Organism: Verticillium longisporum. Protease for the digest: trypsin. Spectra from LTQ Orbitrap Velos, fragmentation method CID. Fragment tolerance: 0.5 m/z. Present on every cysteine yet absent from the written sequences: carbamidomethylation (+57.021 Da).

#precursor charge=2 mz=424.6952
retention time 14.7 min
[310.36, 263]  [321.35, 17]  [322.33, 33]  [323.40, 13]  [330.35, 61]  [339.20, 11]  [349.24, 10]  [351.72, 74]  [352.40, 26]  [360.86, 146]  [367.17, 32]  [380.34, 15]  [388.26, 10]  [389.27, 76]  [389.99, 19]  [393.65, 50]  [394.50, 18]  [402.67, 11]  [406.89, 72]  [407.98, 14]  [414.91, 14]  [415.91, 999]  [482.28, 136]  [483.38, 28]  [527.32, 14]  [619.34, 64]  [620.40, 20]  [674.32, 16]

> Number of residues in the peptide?
7 amino acid residues.

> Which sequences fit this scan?
AGTHCFR
Reliability: 0.99
Next best: none found

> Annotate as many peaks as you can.
  310.36 y4++
  322.33 y2+
  351.72 y5-H2O++
  360.86 y5++
  367.17 b4+
  389.27 y6++
  415.91 prec-H2O++
  482.28 y3+
  483.38 y3+ isotope
  619.34 y4+
  620.40 y4+ isotope